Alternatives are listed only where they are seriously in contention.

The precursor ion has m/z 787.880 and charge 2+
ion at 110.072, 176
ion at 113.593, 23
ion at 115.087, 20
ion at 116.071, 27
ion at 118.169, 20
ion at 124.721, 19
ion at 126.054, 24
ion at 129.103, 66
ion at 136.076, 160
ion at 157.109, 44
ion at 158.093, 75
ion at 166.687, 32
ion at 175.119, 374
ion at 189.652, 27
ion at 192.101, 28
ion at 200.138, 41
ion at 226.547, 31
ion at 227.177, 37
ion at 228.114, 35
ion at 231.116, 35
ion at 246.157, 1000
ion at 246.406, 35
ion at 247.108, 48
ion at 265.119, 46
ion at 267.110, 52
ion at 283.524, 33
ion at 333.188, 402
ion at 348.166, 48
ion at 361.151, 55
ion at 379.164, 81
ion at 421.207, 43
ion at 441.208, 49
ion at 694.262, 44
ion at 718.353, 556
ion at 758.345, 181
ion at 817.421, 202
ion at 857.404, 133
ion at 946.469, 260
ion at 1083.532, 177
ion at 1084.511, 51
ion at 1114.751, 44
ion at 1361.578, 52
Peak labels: 110.072 is immonium H, 136.076 is immonium Y, 157.109 is y(1)-H2O, 158.093 is y(1)-NH3, 175.119 is y(1), 246.157 is y(2), 247.108 is b(2)-H2O, 265.119 is b(2), 267.110 is internal HE, 361.151 is b(3)-H2O, 379.164 is b(3), 441.208 is y(4)-NH3, 718.353 is y(6), 758.345 is b(6), 817.421 is y(7), 857.404 is b(7), 946.469 is y(8), 1083.532 is y(9)
Interpretation: YTNLHEVPYPDAR
Match probability: 90%
Formula: C71H103N19O22; Intensity explained: 75%; Species: Homo sapiens; Observed mass: 1573.745 Da

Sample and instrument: The origin of the sample is Homo sapiens. The method of fragmentation was HCD.